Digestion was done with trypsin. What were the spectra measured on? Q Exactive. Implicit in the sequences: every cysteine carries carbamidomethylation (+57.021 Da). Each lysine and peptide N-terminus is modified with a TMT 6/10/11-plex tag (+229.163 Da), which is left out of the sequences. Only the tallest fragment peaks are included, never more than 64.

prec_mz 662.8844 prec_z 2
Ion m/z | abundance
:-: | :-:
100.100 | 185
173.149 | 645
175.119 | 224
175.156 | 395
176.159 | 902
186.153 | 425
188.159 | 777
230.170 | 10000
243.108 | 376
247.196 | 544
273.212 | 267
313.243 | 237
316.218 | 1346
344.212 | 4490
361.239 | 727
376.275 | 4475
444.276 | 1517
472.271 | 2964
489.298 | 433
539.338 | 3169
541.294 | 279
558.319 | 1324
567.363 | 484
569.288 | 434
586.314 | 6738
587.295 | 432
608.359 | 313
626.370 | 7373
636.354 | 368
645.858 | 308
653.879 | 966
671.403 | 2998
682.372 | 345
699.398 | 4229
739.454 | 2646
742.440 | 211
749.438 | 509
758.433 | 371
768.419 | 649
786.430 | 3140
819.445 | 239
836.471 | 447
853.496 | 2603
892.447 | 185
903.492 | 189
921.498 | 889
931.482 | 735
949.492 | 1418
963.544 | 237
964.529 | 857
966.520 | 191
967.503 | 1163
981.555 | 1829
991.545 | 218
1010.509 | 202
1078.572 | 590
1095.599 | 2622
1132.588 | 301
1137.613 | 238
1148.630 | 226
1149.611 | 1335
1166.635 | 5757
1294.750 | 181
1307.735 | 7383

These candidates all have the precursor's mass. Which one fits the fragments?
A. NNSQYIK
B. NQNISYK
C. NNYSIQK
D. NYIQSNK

Select B (NQNISYK). b and y ion matches: 4 for A, 12 for B, 4 for C and 4 for D.

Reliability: high
Fragment matches: 230.170 -> whole tag, 626.370 -> y3, 586.314 -> b3, 344.212 -> b1, 376.275 -> y1, 699.398 -> b4, 539.338 -> y2, 786.430 -> b5, 671.403 -> a4, 472.271 -> b2, 739.454 -> y4, 853.496 -> y5, 981.555 -> y6, 444.276 -> a2, 949.492 -> b6, 316.218 -> a1, 558.319 -> a3, 653.879 -> prec-H2O^2+, 921.498 -> a6, 964.529 -> y6-NH3, 931.482 -> b6-H2O, 768.419 -> b5-H2O, 836.471 -> y5-NH3, 569.288 -> b3-NH3, 243.108 -> int QN, 758.433 -> a5, 682.372 -> b4-NH3, 608.359 -> y3-H2O, 963.544 -> y6-H2O